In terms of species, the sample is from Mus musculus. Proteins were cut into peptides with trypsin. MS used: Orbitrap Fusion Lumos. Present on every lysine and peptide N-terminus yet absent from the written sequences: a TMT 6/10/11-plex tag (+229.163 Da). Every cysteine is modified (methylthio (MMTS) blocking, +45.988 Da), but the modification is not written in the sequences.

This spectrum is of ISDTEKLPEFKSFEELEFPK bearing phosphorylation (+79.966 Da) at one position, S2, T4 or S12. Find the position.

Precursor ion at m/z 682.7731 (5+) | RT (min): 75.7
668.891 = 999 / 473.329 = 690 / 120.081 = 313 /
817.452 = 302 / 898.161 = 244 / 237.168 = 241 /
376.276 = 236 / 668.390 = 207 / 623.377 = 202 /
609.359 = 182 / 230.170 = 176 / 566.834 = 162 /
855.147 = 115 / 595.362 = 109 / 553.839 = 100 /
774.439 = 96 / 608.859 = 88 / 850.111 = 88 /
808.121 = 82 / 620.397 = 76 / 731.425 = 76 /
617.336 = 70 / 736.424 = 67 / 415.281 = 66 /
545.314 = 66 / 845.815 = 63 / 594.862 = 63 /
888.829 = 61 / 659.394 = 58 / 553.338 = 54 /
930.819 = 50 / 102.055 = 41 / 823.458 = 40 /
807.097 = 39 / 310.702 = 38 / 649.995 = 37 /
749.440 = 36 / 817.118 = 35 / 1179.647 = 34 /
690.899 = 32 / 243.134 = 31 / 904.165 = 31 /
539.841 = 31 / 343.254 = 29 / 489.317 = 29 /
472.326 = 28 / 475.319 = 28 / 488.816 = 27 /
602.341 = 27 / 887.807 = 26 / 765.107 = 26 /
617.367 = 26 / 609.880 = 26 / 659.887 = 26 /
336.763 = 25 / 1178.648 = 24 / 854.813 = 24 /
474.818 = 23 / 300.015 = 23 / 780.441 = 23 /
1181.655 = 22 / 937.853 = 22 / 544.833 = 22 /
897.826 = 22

Agreement with b6 2+ at 566.834, b7 2+ at 623.377 and b9 2+ at 736.424 is found for S12 but not for T4. b6 2+ at 566.834, b7 2+ at 623.377 and b9 2+ at 736.424: consistent with S12, not with S2. Site assignment: S12 (ISDTEKLPEFKS(+79.97)FEELEFPK).

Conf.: confident, 99%
Fragment ions:
102.06: imm E
120.08: imm F
230.17: cleaved tag
237.17: y2 2+
310.70: y3 2+
343.25: b1
376.28: y1
473.33: y2
545.31: b3
566.83: b6 2+
620.40: y3
623.38: b7 2+
659.39: b11 3+
731.43: y4-H2O
736.42: b9 2+
749.44: y4
807.10: b14 3+
850.11: b15 3+
887.81: b16 3+
930.82: b17 3+